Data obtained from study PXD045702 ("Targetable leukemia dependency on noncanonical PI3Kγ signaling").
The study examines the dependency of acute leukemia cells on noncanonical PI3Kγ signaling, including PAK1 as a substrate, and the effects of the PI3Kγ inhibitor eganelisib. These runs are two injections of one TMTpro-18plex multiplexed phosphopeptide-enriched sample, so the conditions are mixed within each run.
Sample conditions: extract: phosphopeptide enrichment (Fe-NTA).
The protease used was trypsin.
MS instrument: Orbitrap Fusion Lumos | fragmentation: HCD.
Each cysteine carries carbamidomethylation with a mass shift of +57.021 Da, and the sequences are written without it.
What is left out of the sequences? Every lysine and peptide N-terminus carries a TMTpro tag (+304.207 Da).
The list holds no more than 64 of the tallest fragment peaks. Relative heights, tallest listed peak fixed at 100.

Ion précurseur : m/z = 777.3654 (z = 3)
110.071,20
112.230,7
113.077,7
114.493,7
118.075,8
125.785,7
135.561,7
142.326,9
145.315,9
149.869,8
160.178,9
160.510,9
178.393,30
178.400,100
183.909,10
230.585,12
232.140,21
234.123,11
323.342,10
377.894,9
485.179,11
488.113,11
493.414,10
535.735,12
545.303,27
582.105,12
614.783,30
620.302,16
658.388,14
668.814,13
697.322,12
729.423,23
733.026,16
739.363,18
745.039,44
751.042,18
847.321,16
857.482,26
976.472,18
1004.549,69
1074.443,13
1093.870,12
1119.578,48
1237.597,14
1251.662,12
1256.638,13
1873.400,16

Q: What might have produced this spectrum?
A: S[Phospho]MDELNHDFQALALEGR, 99%

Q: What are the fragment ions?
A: [(232.140, "y2+"), (545.303, "y5+"), (658.388, "y6+"), (729.423, "y7+"), (857.482, "y8+"), (1004.549, "y9+"), (1119.578, "y10+"), (1256.638, "y11+"), (847.321, "b4+"), (1074.443, "b6+"), (620.302, "b3-H3PO4+"), (976.472, "b6-H3PO4+"), (614.783, "b8-H3PO4++"), (110.071, "immonium H")]

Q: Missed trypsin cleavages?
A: Missed sites: 0.